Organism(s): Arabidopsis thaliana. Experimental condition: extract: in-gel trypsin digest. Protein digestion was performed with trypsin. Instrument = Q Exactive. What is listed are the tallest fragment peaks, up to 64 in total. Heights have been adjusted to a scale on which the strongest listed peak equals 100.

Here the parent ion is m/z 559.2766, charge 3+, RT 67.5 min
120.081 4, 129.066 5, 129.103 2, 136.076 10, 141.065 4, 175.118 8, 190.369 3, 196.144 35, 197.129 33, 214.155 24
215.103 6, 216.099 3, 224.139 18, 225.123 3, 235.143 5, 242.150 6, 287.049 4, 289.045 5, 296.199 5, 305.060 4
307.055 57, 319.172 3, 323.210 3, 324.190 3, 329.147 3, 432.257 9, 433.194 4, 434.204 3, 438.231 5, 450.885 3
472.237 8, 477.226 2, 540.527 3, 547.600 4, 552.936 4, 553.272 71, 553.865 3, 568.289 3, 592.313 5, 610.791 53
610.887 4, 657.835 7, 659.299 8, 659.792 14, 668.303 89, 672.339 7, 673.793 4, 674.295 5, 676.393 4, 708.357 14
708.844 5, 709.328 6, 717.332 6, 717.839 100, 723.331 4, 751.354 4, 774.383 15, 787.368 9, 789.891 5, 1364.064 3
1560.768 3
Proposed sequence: QLVDNYRDSH(+15.99)LGSR, 0.75
Precursor neutral mass: 1674.808 Da
Peak assignments:
| m/z | ion |
|---|---|
| 717.84 | y12²⁺ |
| 668.30 | y11²⁺ |
| 553.27 | precursor-H2O³⁺ |
| 610.79 | y10²⁺ |
| 214.16 | a2 |
| 224.14 | b2-H2O |
| 774.38 | y13²⁺ |
| 659.79 | y11-NH3²⁺ |
| 136.08 | Imm-Y |
| 432.26 | y4 |
| 787.37 | y7 |
| 659.30 | y11-H2O²⁺ |
| 472.24 | y8²⁺ |
| 175.12 | y1 |
| 672.34 | y6 |
| 709.33 | y12-NH3²⁺ |
| 242.15 | b2 |
| 215.10 | internal-VD |
| 438.23 | b4-H2O |
| 751.35 | b13²⁺ |
| 319.17 | y3 |
| 568.29 | y5-NH3 |
| 324.19 | b3-NH3 |
| 225.12 | b2-NH3 |
| 329.15 | internal-VDN |
| 323.21 | b3-H2O |